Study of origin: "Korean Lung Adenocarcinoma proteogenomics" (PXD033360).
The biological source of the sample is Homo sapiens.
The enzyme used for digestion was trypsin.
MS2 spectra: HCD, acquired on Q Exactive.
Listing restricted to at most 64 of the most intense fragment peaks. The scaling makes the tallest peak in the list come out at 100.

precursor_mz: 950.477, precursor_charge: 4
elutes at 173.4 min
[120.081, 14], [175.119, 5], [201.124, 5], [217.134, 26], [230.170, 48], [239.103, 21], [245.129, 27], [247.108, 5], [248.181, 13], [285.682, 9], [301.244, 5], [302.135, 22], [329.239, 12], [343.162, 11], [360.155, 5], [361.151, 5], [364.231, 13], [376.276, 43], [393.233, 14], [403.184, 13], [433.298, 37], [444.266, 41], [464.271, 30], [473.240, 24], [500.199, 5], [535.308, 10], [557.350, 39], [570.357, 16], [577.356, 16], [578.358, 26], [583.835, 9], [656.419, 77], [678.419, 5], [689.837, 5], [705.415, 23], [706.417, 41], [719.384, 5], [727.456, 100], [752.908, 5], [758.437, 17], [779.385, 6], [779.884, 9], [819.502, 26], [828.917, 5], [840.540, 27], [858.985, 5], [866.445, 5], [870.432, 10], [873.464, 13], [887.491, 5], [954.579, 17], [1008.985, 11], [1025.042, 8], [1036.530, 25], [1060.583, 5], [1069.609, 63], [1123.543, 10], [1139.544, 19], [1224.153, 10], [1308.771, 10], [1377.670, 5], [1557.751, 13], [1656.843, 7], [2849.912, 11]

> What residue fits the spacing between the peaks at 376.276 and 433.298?
They sit 57.022 apart, and that matches glycine (G) (residue mass 57.021).

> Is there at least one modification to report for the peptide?
Yes, it carries a TMT 6/10/11-plex tag on the N-terminus, oxidation on M16, oxidation on M19 and a TMT 6/10/11-plex tag on K28.

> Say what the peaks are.
376.276 -> y1; 433.298 -> y2; 570.357 -> y3; 285.682 -> y3++; 758.437 -> y5; 873.464 -> y6; 1036.530 -> y7; 329.239 -> b1; 444.266 -> b2; 557.350 -> b3; 656.419 -> b4; 727.456 -> b5; 840.540 -> b6; 954.579 -> b7; 1069.609 -> b8; 1557.751 -> y11-CH4SO; 301.244 -> a1; 217.134 -> internal PF-CO; 245.129 -> internal PF; 343.162 -> internal IND; 360.155 -> internal DPF; 473.240 -> internal DPFI; 120.081 -> imm F; 230.170 -> intact tag

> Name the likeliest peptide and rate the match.
#1 [TMT6plex]-VDIVAINDPFIDLNYM[Oxidation]VYM[Oxidation]FQYDSTHGK[TMT6plex] [confident]

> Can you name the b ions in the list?
b1, b2, b3, b4, b5, b6, b7 and b8.

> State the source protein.
Glyceraldehyde-3-phosphate dehydrogenase (GAPDH, P04406), residues 28 to 55.

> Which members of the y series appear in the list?
y1, y2, y3, y5, y6 and y7.

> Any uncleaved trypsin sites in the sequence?
The peptide contains none.